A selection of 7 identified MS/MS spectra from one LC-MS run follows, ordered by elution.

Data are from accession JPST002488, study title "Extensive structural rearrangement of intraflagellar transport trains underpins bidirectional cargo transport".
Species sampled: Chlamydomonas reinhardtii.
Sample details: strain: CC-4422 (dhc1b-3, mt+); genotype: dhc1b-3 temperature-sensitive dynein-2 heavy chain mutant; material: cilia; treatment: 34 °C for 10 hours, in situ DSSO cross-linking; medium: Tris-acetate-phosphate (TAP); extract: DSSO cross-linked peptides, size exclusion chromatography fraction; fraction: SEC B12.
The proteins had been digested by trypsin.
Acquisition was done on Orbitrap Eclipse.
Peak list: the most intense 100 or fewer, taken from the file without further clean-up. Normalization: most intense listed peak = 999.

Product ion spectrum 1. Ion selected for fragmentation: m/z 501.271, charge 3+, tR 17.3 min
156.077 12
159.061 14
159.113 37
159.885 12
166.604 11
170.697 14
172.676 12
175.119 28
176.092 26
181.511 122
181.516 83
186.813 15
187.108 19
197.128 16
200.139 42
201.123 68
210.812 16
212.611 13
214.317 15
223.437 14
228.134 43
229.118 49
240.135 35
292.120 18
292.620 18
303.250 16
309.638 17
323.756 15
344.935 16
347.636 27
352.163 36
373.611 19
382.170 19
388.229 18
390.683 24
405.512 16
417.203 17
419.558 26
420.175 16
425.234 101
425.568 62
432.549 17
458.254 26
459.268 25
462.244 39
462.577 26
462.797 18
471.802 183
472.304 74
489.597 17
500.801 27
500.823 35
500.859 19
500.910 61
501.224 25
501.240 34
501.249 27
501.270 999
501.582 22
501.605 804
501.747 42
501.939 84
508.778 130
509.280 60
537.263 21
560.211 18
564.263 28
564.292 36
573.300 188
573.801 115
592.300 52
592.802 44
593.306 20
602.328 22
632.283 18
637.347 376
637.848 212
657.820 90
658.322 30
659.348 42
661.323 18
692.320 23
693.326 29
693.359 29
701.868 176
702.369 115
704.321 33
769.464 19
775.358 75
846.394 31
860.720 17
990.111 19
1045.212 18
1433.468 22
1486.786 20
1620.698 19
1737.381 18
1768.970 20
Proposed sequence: VEKETAAREELAR
Confidence: 95%
Mods: none | Cleavages seen: 6 of 12 | Protein match: Chloroplast Flu-like protein long form (CHLRE_10g460050v5, Q64FN8) | Observed mass: 1500.791 Da
Fragment assignments: 175.119 -> y(1) | 458.254 -> y(8)^2+ | 508.778 -> y(9)^2+ | 573.300 -> y(10)^2+ | 637.347 -> y(11)^2+ | 425.234 -> y(11)^3+ | 701.868 -> y(12)^2+ | 229.118 -> b(2) | 564.292 -> y(10)-H2O^2+ | 693.359 -> y(12)-NH3^2+ | 201.123 -> a(2) | 501.270 -> precursor^3+ | 425.568 -> y(11)^3+ 13C | 501.605 -> precursor^3+ 13C | 501.939 -> precursor^3+ 13C2 | 509.280 -> y(9)^2+ 13C | 573.801 -> y(10)^2+ 13C | 637.848 -> y(11)^2+ 13C | 702.369 -> y(12)^2+ 13C

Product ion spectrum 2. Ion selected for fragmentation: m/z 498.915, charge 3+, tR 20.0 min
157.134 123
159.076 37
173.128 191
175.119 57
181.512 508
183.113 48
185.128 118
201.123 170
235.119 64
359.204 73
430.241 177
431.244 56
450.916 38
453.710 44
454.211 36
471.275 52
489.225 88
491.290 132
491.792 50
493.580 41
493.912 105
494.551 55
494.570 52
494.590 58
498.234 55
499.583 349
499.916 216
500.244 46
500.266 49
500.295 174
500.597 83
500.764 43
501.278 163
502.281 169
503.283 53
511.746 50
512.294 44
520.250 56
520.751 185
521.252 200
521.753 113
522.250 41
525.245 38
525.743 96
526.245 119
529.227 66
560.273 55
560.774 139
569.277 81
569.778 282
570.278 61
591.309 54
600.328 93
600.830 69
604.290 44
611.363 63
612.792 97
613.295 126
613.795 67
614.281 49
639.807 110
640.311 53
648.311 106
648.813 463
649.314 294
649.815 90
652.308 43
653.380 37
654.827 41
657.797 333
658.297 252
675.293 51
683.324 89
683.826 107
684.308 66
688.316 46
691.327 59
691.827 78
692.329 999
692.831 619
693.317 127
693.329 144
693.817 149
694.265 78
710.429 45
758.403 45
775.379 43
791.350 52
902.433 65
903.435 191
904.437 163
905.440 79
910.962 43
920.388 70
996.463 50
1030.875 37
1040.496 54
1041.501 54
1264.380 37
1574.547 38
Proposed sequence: LSASPHGADSAAASPR
Confidence: 90%
Mods: none | Cleavages seen: 8 of 15 | Protein match: PPM-type phosphatase domain-containing protein (CHLRE_06g263150v5, A0A2K3DMW1) | Observed mass: 1493.723 Da
Fragment assignments: 175.119 -> y(1) | 359.204 -> y(3) | 430.241 -> y(4) | 501.278 -> y(5) | 902.433 -> y(10) | 520.250 -> y(11)^2+ | 691.327 -> y(15)^2+ | 201.123 -> b(2) | 183.113 -> b(2)-H2O | 173.128 -> a(2) | 431.244 -> y(4) 13C | 691.827 -> y(15)^2+ 13C

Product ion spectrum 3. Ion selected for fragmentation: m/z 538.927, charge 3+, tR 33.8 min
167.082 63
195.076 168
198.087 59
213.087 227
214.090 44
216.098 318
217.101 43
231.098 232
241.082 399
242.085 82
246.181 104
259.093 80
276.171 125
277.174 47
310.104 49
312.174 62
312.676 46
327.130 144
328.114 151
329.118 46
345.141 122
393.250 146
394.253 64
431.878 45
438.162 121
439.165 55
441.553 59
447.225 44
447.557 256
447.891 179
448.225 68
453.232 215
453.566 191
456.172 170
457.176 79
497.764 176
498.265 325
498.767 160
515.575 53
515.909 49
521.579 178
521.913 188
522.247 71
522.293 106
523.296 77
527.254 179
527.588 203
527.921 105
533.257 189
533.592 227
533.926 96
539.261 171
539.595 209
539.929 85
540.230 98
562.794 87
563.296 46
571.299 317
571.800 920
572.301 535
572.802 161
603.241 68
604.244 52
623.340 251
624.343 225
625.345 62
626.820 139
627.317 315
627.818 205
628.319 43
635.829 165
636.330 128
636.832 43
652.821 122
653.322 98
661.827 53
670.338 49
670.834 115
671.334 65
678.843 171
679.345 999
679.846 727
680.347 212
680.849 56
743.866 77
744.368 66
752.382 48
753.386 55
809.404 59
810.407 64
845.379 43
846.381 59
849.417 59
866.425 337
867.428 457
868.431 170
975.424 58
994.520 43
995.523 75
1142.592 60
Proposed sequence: EESQFKGGETEFVK
Confidence: 99%
Mods: none | Cleavages seen: 10 of 13 | Observed mass: 1613.759 Da
Fragment assignments: 246.181 -> y(2) | 393.250 -> y(3) | 522.293 -> y(4) | 623.340 -> y(5) | 312.174 -> y(5)^2+ | 752.382 -> y(6) | 809.404 -> y(7) | 866.425 -> y(8) | 994.520 -> y(9) | 497.764 -> y(9)^2+ | 571.299 -> y(10)^2+ | 678.843 -> y(12)^2+ | 259.093 -> b(2) | 626.820 -> y(11)-NH3^2+ | 241.082 -> b(2)-H2O | 328.114 -> b(3)-H2O | 456.172 -> b(4)-H2O | 603.241 -> b(5)-H2O | 845.379 -> b(8)-H2O | 231.098 -> a(2) | 327.130 -> internal-ESQ-H2O | 345.141 -> internal-ESQ | 242.085 -> b(2)-H2O 13C | 312.676 -> y(5)^2+ 13C | 329.118 -> b(3)-H2O 13C | 394.253 -> y(3) 13C | 457.176 -> b(4)-H2O 13C | 523.296 -> y(4) 13C | 604.244 -> b(5)-H2O 13C

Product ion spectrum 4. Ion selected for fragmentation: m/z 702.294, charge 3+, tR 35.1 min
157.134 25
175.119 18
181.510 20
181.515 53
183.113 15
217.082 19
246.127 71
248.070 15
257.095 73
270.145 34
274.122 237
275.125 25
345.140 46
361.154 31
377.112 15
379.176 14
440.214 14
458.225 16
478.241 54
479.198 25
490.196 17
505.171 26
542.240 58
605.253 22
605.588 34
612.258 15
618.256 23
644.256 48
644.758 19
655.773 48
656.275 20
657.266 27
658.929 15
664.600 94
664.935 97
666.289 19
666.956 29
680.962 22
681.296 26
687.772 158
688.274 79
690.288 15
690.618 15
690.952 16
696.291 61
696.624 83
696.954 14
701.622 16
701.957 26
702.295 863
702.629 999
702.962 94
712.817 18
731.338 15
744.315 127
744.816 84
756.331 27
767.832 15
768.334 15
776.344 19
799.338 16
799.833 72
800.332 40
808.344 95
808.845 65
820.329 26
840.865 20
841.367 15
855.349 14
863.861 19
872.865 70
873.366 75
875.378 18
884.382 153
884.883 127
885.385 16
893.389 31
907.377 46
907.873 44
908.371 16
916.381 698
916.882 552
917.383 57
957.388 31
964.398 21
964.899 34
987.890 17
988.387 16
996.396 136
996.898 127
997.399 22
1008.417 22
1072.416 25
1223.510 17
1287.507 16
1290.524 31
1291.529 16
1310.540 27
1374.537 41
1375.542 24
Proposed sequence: LC(+57.02)SEQLSSQDHYDYGM(+15.99)R
Confidence: 99%
Mods: carbamidomethylation on C2 and oxidation on M16 | Cleavages seen: 14 of 16 | Observed mass: 2103.860 Da
Fragment assignments: 175.119 -> y(1) | 379.176 -> y(3) | 542.240 -> y(4) | 657.266 -> y(5) | 820.329 -> y(6) | 957.388 -> y(7) | 479.198 -> y(7)^2+ | 1072.416 -> y(8) | 1287.507 -> y(10) | 644.256 -> y(10)^2+ | 1374.537 -> y(11) | 687.772 -> y(11)^2+ | 744.315 -> y(12)^2+ | 808.344 -> y(13)^2+ | 872.865 -> y(14)^2+ | 916.381 -> y(15)^2+ | 996.396 -> y(16)^2+ | 664.600 -> y(16)^3+ | 274.122 -> b(2) | 361.154 -> b(3) | 490.196 -> b(4) | 618.256 -> b(5) | 731.338 -> b(6) | 863.861 -> b(14)^2+ | 478.241 -> y(4)-CH4SO | 756.331 -> y(6)-CH4SO | 893.389 -> y(7)-CH4SO | 1008.417 -> y(8)-CH4SO | 1223.510 -> y(10)-CH4SO | 612.258 -> y(10)-CH4SO^2+ | 1310.540 -> y(11)-CH4SO | 655.773 -> y(11)-CH4SO^2+ | 776.344 -> y(13)-CH4SO^2+ | 799.338 -> y(13)-H2O^2+ | 799.833 -> y(13)-NH3^2+ | 840.865 -> y(14)-CH4SO^2+ | 884.382 -> y(15)-CH4SO^2+ | 907.377 -> y(15)-H2O^2+ | 964.398 -> y(16)-CH4SO^2+ | 987.890 -> y(16)-NH3^2+ | 246.127 -> a(2) | 680.962 -> precursor-CH4SO^3+ | 696.291 -> precursor-H2O^3+ | 702.295 -> precursor^3+ | 217.082 -> internal-SE | 248.070 -> internal-C(+57.02)S | 345.140 -> internal-SEQ | 377.112 -> internal-C(+57.02)SE | 458.225 -> internal-SEQL | 505.171 -> internal-C(+57.02)SEQ | 275.125 -> b(2) 13C | 644.758 -> y(10)^2+ 13C | 656.275 -> y(11)-CH4SO^2+ 13C | 664.935 -> y(16)^3+ 13C | 681.296 -> precursor-CH4SO^3+ 13C | 688.274 -> y(11)^2+ 13C | 696.624 -> precursor-H2O^3+ 13C | 696.954 -> precursor-H2O^3+ 13C2 | 702.629 -> precursor^3+ 13C | 702.962 -> precursor^3+ 13C2 | 744.816 -> y(12)^2+ 13C | 800.332 -> y(13)-NH3^2+ 13C | 808.845 -> y(13)^2+ 13C | 841.367 -> y(14)-CH4SO^2+ 13C | 873.366 -> y(14)^2+ 13C | 884.883 -> y(15)-CH4SO^2+ 13C | 885.385 -> y(15)-CH4SO^2+ 13C2 | 907.873 -> y(15)-H2O^2+ 13C | 908.371 -> y(15)-H2O^2+ 13C2 | 916.882 -> y(15)^2+ 13C | 917.383 -> y(15)^2+ 13C2 | 964.899 -> y(16)-CH4SO^2+ 13C | 988.387 -> y(16)-NH3^2+ 13C | 996.898 -> y(16)^2+ 13C | 997.399 -> y(16)^2+ 13C2 | 1375.542 -> y(11) 13C

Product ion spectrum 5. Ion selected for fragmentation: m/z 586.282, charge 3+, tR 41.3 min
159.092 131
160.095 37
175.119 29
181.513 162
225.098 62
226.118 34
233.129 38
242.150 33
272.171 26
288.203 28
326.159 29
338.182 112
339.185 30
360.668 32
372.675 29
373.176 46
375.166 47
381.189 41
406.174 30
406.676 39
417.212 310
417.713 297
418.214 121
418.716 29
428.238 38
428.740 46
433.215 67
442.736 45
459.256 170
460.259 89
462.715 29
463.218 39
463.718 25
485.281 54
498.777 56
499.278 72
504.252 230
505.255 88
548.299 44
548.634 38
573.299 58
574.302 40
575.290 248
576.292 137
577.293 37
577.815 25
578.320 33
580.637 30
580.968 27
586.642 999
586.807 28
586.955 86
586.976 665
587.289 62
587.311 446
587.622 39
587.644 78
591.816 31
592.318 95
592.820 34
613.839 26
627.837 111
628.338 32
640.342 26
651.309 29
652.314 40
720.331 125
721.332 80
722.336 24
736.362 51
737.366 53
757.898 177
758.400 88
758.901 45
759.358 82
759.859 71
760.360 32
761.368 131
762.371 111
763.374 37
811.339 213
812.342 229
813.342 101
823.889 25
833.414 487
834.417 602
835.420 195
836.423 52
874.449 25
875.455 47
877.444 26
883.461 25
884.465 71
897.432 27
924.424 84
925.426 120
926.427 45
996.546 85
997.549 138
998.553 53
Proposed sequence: SHLPTDC(+57.02)LPYNPNTK
Confidence: 99%
Mods: carbamidomethylation on C7 | Cleavages seen: 8 of 14 | Protein match: Sulfotransferase (CHLRE_09g401960v5, A0A2K3DF43) | Observed mass: 1755.824 Da
Fragment assignments: 459.256 -> y(4) | 573.299 -> y(5) | 736.362 -> y(6) | 833.414 -> y(7) | 417.212 -> y(7)^2+ | 225.098 -> b(2) | 338.182 -> b(3) | 651.309 -> b(6) | 326.159 -> b(6)^2+ | 811.339 -> b(7) | 406.174 -> b(7)^2+ | 924.424 -> b(8) | 462.715 -> b(8)^2+ | 375.166 -> internal-PYN | 339.185 -> b(3) 13C | 417.713 -> y(7)^2+ 13C | 418.214 -> y(7)^2+ 13C2 | 418.716 -> y(7)^2+ 13C3 | 460.259 -> y(4) 13C | 574.302 -> y(5) 13C

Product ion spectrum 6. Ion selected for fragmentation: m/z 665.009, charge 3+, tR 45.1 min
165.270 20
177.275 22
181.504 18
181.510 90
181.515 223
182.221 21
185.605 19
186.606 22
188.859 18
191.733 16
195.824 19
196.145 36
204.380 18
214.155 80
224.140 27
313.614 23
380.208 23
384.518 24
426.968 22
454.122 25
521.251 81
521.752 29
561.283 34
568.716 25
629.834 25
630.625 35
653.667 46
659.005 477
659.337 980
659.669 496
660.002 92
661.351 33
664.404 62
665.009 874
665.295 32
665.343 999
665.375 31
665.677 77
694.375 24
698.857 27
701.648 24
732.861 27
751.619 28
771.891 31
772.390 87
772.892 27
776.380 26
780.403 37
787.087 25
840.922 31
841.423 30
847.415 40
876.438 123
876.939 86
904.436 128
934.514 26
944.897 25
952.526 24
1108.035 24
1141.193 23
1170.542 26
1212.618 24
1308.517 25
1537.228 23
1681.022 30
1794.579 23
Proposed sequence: QIAHFLLEHGADINATDK
Confidence: 99%
Mods: none | Cleavages seen: 11 of 17 | Protein match: Flagellar associated protein (CHLRE_14g614850v5, A0A2K3CXH6) | Observed mass: 1992.005 Da
Fragment assignments: 661.351 -> y(6) | 776.380 -> y(7) | 847.415 -> y(8) | 904.436 -> y(9) | 521.251 -> y(10)^2+ | 1170.542 -> y(11) | 698.857 -> y(13)^2+ | 772.390 -> y(14)^2+ | 840.922 -> y(15)^2+ | 876.438 -> y(16)^2+ | 952.526 -> b(8) | 780.403 -> b(14)^2+ | 224.140 -> b(2)-H2O | 934.514 -> b(8)-H2O | 771.891 -> b(14)-NH3^2+ | 214.155 -> a(2) | 659.005 -> precursor-H2O^3+ | 659.337 -> precursor-NH3^3+ | 665.009 -> precursor^3+ | 521.752 -> y(10)^2+ 13C | 659.669 -> precursor-NH3^3+ 13C | 660.002 -> precursor-NH3^3+ 13C2 | 665.343 -> precursor^3+ 13C | 665.677 -> precursor^3+ 13C2 | 772.892 -> y(14)^2+ 13C | 841.423 -> y(15)^2+ 13C | 876.939 -> y(16)^2+ 13C

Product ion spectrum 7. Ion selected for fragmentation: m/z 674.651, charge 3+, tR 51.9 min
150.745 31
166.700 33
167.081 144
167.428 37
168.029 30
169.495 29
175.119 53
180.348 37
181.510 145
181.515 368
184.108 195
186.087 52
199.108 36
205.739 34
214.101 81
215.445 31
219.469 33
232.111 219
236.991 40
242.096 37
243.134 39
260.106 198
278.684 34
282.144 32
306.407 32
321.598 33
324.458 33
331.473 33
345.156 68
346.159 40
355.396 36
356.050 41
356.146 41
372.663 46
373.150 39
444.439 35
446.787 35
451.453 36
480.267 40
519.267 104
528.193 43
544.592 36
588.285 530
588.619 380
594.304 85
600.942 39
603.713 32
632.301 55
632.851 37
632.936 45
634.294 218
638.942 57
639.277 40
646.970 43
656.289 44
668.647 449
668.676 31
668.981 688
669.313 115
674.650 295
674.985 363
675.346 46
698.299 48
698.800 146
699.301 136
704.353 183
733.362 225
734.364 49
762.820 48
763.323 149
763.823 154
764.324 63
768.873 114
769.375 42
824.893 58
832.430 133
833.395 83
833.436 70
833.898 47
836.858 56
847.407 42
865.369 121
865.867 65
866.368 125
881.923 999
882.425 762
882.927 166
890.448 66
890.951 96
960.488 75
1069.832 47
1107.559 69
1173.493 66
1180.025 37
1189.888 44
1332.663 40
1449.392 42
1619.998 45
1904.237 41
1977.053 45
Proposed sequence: QMPEEGDKFQVVDASWR
Confidence: 99%
Mods: none | Cleavages seen: 11 of 16 | Protein match: AAA+ ATPase domain-containing protein (CHLRE_16g685450v5, A0A2K3CUR8) | Observed mass: 2020.931 Da
Fragment assignments: 175.119 -> y(1) | 519.267 -> y(4) | 634.294 -> y(5) | 733.362 -> y(6) | 832.430 -> y(7) | 960.488 -> y(8) | 1107.559 -> y(9) | 704.353 -> y(12)^2+ | 768.873 -> y(13)^2+ | 833.395 -> y(14)^2+ | 881.923 -> y(15)^2+ | 588.285 -> y(15)^3+ | 260.106 -> b(2) | 1332.663 -> y(11)-H2O | 242.096 -> b(2)-H2O | 1173.493 -> b(10)-NH3 | 232.111 -> a(2) | 668.647 -> precursor-H2O^3+ | 668.981 -> precursor-NH3^3+ | 674.650 -> precursor^3+ | 345.156 -> internal-ASW | 356.146 -> internal-PEE | 528.193 -> internal-PEEGD | 656.289 -> internal-PEEGDK | 588.619 -> y(15)^3+ 13C | 669.313 -> precursor-NH3^3+ 13C | 674.985 -> precursor^3+ 13C | 734.364 -> y(6) 13C | 769.375 -> y(13)^2+ 13C | 833.436 -> y(7) 13C | 833.898 -> y(14)^2+ 13C | 882.425 -> y(15)^2+ 13C | 882.927 -> y(15)^2+ 13C2